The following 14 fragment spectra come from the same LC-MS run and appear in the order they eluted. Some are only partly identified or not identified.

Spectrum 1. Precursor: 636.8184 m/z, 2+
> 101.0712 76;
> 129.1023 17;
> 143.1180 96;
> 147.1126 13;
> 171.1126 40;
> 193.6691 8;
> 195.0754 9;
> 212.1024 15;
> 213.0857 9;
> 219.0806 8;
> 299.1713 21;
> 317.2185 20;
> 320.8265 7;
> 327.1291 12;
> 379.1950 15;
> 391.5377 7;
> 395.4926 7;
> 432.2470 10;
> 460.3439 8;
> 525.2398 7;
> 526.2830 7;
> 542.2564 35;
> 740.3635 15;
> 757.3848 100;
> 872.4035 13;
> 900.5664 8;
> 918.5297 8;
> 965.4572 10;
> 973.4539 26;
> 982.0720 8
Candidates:
1. GLQTDPNNDGLK isolated at M+1: 99%
Modifications: none
Monoisotopic mass: 1270.6153 Da
Explained intensity: 84%
Bonds covered: 7 of 11
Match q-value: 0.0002
Residues whose order the peaks leave open: G1-L2, P6-N8, G10-L11
Interpreted peaks: 147.1126 -> y1; 317.2185 -> y3; 432.2470 -> y4; 757.3848 -> y7; 379.1950 -> y7++; 872.4035 -> y8; 973.4539 -> y9; 171.1126 -> b2; 299.1713 -> b3; 129.1023 -> y1-H2O; 740.3635 -> y7-NH3; 542.2564 -> y10-H2O++; 143.1180 -> a2; 212.1024 -> internal PN; 213.0857 -> internal DP; 327.1291 -> internal DPN; 101.0712 -> imm(Q)

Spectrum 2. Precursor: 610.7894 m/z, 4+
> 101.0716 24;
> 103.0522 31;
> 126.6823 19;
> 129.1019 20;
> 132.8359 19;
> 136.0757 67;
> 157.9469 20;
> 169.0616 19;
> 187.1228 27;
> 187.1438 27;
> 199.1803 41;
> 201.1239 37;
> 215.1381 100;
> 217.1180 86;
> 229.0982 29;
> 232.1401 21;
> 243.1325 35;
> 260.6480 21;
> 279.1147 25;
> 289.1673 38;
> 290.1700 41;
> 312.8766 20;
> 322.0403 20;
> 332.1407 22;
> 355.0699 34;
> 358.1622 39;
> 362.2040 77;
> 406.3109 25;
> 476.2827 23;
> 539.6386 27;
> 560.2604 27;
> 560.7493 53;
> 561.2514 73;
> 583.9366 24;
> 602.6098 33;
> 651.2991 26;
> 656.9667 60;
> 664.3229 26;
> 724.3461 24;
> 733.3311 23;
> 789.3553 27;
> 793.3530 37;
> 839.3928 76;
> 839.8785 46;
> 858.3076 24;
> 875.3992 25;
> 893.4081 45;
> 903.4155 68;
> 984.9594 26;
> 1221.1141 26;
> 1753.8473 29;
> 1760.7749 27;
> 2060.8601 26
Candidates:
1. LEDLYGATESGKEEDRVDAEGR isolated at M+1: 90%
Modifications: none
Monoisotopic mass: 2438.1197 Da
Explained intensity: 29%
Bonds covered: 7 of 21
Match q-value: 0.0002
Protein match: Uncharacterized protein (LOC112291540, A0A7I4ASE8)
Residues whose order the peaks leave open: L1-E2, G6-A7, T8-E9, S10-E20, G21-R22
Interpreted peaks: 232.1401 -> y2; 724.3461 -> y13++; 839.3928 -> y15++; 903.4155 -> y17++; 602.6098 -> y17+++; 984.9594 -> y18++; 656.9667 -> y18+++; 243.1325 -> b2; 358.1622 -> b3; 215.1381 -> a2; 136.0757 -> imm(Y)

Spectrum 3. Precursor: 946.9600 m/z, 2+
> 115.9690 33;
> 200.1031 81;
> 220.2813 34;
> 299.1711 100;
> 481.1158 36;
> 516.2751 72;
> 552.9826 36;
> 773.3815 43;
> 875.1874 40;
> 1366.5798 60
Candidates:
1. QAVVQESTFEQEPGSGAK isolated at M+1: 60%
Interpreted peaks: 516.2751 -> y6; 773.3815 -> y8; 200.1031 -> b2; 299.1711 -> b3

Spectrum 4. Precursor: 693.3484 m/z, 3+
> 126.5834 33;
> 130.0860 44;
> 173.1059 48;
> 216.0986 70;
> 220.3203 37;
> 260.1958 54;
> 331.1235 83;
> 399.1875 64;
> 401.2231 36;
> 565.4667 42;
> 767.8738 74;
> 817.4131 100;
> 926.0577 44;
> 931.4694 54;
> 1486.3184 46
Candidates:
1. TNDIVNM[+15.9949]QITERDEAALK isolated at M+1: 90%
Modifications: oxidation on M7
Monoisotopic mass: 2076.0157 Da
Explained intensity: 58%
Bonds covered: 6 of 17
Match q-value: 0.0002
Protein match: Nucleosome assembly protein (LOC112280406, A0A2K1KTH6)
Residues whose order the peaks leave open: T1-N2, N6-T10, E11-A16, L17-K18
Interpreted peaks: 260.1958 -> y2; 931.4694 -> y8; 767.8738 -> y13++; 817.4131 -> y14++; 216.0986 -> b2; 331.1235 -> b3; 130.0860 -> y1-NH3

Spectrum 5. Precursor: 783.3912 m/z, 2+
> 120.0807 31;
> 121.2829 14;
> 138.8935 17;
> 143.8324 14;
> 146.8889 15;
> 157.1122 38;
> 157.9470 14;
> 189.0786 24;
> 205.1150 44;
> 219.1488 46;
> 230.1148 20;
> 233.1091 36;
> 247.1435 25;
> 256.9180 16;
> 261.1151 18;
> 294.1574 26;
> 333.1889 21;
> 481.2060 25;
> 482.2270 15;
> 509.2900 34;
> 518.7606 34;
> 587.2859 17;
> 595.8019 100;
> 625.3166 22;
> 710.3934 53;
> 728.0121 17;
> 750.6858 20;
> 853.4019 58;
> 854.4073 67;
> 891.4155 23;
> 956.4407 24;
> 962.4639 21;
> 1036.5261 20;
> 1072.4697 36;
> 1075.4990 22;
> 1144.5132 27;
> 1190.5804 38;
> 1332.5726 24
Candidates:
1. FVEPGPGGDPIRNPN: 85%
Modifications: none
Monoisotopic mass: 1564.7634 Da
Precursor error: +2.8 ppm
Explained intensity: 37%
Bonds covered: 5 of 14
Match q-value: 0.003
Protein match: magnesium chelatase (LOC112287734, A0A2K1JYZ2)
Residues whose order the peaks leave open: F1-V2, P4-G5, P6-D9, P10-N13, P14-N15
Interpreted peaks: 230.1148 -> y2; 710.3934 -> y6; 1036.5261 -> y10; 518.7606 -> y10++; 1190.5804 -> y12; 595.8019 -> y12++; 247.1435 -> b2; 587.2859 -> y12-NH3++; 219.1488 -> a2; 481.2060 -> internal PGPGGD; 120.0807 -> imm(F)

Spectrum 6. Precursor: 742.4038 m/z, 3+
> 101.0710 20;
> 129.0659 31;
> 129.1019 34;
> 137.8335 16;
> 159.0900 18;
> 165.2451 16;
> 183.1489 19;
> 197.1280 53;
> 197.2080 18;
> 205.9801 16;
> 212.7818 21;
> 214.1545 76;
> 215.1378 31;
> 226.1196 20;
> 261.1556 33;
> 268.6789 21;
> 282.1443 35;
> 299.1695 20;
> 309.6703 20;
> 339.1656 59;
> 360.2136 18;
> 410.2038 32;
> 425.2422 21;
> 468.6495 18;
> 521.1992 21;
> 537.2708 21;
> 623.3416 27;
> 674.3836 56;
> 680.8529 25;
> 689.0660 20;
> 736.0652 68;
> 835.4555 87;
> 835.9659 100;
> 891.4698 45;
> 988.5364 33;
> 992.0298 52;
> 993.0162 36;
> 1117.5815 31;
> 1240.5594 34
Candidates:
1. QLGGAQPIVDKEGSGIISAGQAK isolated at M+1: 90%
Modifications: none
Monoisotopic mass: 2223.1859 Da
Explained intensity: 55%
Bonds covered: 8 of 22
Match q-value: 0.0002
Residues whose order the peaks leave open: Q1-L2, G4-Q6, P7-V9, G13-I16, I17-K23
Interpreted peaks: 674.3836 -> y7; 988.5364 -> y11; 1117.5815 -> y12; 623.3416 -> y13++; 680.8529 -> y14++; 835.4555 -> y17++; 992.0298 -> y21++; 299.1695 -> b3; 129.1019 -> y1-H2O; 282.1443 -> b3-NH3; 339.1656 -> b4-NH3; 410.2038 -> b5-NH3; 537.2708 -> b6-H2O; 101.0710 -> a1; 214.1545 -> a2; 736.0652 -> parent-H2O+++; 129.0659 -> internal GA; 226.1196 -> internal QP

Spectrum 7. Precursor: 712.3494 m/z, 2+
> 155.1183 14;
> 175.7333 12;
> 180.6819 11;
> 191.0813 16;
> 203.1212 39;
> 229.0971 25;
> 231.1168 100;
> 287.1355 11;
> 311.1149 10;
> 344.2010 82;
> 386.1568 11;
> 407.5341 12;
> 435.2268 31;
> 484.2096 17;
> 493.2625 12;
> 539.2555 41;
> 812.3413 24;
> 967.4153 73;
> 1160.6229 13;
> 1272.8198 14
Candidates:
1. VMLLPESDPNATH: 90%
Modifications: none
Monoisotopic mass: 1422.6813 Da
Precursor error: +2.1 ppm
Explained intensity: 64%
Bonds covered: 4 of 12
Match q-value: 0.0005
Protein match: Ferredoxin--NADP reductase, chloroplastic (LOC112286667, A9SX66)
Residues whose order the peaks leave open: V1-M2, P5-D8, P9-H13
Interpreted peaks: 539.2555 -> y5; 967.4153 -> y9; 484.2096 -> y9++; 231.1168 -> b2; 344.2010 -> b3; 203.1212 -> a2; 287.1355 -> internal NAT

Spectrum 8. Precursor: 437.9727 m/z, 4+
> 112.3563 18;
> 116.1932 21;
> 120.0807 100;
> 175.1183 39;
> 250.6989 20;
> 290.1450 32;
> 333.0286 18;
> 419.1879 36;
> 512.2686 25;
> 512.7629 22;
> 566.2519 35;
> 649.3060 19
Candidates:
1. EIADKHDFLIFEDR isolated at M+1: 90%
Modifications: none
Monoisotopic mass: 1746.8577 Da
Explained intensity: 63%
Bonds covered: 4 of 13
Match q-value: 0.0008
Protein match: Uridine 5'-monophosphate synthase (LOC112280381, A9RSH8)
Residues whose order the peaks leave open: E1-I10
Interpreted peaks: 175.1183 -> y1; 290.1450 -> y2; 419.1879 -> y3; 566.2519 -> y4; 120.0807 -> imm(F)

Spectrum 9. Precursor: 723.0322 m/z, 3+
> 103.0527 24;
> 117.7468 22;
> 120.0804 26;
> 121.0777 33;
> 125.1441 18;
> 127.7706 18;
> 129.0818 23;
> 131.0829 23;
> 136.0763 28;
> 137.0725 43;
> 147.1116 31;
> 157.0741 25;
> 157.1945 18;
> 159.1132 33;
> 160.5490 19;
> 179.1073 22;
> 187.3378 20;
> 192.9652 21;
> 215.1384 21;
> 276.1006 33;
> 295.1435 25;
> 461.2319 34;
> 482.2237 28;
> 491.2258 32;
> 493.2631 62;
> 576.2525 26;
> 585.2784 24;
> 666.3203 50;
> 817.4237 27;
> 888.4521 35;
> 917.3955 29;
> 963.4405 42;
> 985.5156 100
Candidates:
1. LVNHSDPMSVTPAEIDELAK isolated at M+1: 90%
Modifications: none
Monoisotopic mass: 2165.0674 Da
Explained intensity: 40%
Bonds covered: 6 of 19
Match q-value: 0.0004
Protein match: Uncharacterized protein (LOC112291350, A0A2K1JH71)
Residues whose order the peaks leave open: L1-D6, P7-S9, V10-T11, E14-A19
Interpreted peaks: 147.1116 -> y1; 817.4237 -> y7; 888.4521 -> y8; 985.5156 -> y9; 493.2631 -> y9++; 666.3203 -> b6; 491.2258 -> b9++; 963.4405 -> b9-H2O; 482.2237 -> b9-H2O++

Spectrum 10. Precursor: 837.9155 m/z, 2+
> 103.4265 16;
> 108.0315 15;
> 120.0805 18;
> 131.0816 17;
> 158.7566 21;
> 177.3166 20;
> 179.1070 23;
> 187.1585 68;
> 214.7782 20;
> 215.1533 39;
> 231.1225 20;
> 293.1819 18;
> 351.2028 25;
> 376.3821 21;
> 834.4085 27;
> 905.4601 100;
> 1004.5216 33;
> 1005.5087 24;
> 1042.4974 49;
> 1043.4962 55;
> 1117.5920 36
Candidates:
1. SAGPEDLVATENMLAR isolated at M+1: 90%
Modifications: none
Monoisotopic mass: 1672.8090 Da
Explained intensity: 32%
Bonds covered: 4 of 15
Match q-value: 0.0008
Protein match: CBM20 domain-containing protein (LOC112295256, A0A2K1J155)
Residues whose order the peaks leave open: S1-D6, T10-R16
Interpreted peaks: 834.4085 -> y7; 905.4601 -> y8; 1004.5216 -> y9; 1117.5920 -> y10; 131.0816 -> a2

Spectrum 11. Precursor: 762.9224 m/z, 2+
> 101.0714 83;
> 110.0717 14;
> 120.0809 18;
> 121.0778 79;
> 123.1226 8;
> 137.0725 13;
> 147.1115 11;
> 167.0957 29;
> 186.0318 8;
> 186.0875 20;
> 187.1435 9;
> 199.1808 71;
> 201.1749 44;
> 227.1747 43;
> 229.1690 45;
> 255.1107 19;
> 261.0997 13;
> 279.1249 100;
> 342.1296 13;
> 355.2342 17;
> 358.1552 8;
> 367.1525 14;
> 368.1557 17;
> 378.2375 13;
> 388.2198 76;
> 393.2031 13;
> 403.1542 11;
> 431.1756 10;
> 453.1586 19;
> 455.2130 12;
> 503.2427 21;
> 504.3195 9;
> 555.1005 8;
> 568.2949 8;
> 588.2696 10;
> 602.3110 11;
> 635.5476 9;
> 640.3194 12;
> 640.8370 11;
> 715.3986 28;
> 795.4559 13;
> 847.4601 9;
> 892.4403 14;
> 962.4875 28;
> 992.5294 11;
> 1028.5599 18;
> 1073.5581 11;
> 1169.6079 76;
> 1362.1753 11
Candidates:
1. LLQPEDIIVDPSGK isolated at M+1: 99%
Modifications: none
Monoisotopic mass: 1522.8243 Da
Explained intensity: 41%
Bonds covered: 7 of 13
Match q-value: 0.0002
Protein match: Strictosidine synthase conserved region domain-containing protein (LOC112289917, A0A2K1L808)
Residues whose order the peaks leave open: P4-I7, P11-G13
Interpreted peaks: 147.1115 -> y1; 388.2198 -> y4; 503.2427 -> y5; 602.3110 -> y6; 715.3986 -> y7; 1169.6079 -> y11; 227.1747 -> b2; 355.2342 -> b3; 640.3194 -> y12-H2O++; 199.1808 -> a2; 342.1296 -> internal PED; 455.2130 -> internal PEDI; 568.2949 -> internal PEDII; 101.0714 -> imm(Q)

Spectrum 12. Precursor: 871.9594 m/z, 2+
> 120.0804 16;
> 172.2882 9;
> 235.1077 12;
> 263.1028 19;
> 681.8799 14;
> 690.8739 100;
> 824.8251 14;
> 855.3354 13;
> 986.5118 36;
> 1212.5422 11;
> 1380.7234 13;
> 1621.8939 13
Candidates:
1. DFVPPTVPEDLNSAIK isolated at M+1: 60%
Interpreted peaks: 986.5118 -> y9; 1380.7234 -> y13; 690.8739 -> y13++; 263.1028 -> b2; 681.8799 -> y13-H2O++; 235.1077 -> a2; 120.0804 -> imm(F)

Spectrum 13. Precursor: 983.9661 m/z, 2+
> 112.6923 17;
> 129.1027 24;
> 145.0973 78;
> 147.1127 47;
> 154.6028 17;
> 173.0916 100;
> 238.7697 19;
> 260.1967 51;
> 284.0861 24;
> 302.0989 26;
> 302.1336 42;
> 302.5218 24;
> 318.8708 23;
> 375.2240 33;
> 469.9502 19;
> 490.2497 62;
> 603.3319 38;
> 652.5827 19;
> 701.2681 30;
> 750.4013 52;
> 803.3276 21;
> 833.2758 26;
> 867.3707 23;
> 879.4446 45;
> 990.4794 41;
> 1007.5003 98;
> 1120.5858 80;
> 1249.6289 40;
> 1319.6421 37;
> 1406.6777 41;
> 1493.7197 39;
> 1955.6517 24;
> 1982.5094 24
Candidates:
1. TAEGDSSAQIQEFIDDLK: 99%
Modifications: none
Monoisotopic mass: 1965.9167 Da
Precursor error: +0.5 ppm
Explained intensity: 68%
Bonds covered: 11 of 17
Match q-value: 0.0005
Protein match: Cyanobacterial aminoacyl-tRNA synthetase CAAD domain-containing protein (LOC112276194, A0A2K1IK59)
Residues whose order the peaks leave open: T1-A2, G4-Q9
Interpreted peaks: 147.1127 -> y1; 260.1967 -> y2; 375.2240 -> y3; 490.2497 -> y4; 603.3319 -> y5; 750.4013 -> y6; 879.4446 -> y7; 1007.5003 -> y8; 1120.5858 -> y9; 173.0916 -> b2; 302.1336 -> b3; 129.1027 -> y1-H2O; 990.4794 -> y8-NH3; 701.2681 -> b8-H2O; 145.0973 -> a2; 284.0861 -> internal EGD-H2O; 302.0989 -> internal EGD

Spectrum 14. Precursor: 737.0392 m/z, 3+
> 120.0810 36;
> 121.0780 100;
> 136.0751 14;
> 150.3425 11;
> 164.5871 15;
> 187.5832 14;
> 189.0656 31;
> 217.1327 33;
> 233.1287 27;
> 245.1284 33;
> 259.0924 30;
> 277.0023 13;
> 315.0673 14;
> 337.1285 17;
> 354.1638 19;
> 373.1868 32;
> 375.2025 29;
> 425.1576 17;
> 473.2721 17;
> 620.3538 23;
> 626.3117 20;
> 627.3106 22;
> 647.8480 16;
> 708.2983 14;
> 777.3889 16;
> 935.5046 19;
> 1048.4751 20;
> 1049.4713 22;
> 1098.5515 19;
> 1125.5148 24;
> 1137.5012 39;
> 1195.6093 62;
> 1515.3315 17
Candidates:
1. EEIAPTPFQPYSEVFGLQR isolated at M+1: 90%
Modifications: none
Monoisotopic mass: 2207.0899 Da
Explained intensity: 31%
Bonds covered: 5 of 18
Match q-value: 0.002
Residues whose order the peaks leave open: I3-Q9, S12-V14, F15-R19
Interpreted peaks: 620.3538 -> y5; 935.5046 -> y8; 1098.5515 -> y9; 1195.6093 -> y10; 259.0924 -> b2; 354.1638 -> b3-H2O; 373.1868 -> internal PFQ; 120.0810 -> imm(F); 136.0751 -> imm(Y)

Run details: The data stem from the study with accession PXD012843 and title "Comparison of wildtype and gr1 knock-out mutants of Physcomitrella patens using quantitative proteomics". Organism: Physcomitrium patens. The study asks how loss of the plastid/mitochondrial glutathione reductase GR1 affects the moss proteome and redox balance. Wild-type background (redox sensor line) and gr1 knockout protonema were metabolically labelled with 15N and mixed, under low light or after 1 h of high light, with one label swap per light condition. Experimental condition: material: protonema; treatment: low light; mixed genotypes: wild type background (plastid roGFP2 sensor line) and gr1 knockout. Cleaved with trypsin. The fragmentation method was HCD, and the measurements were made on Q Exactive.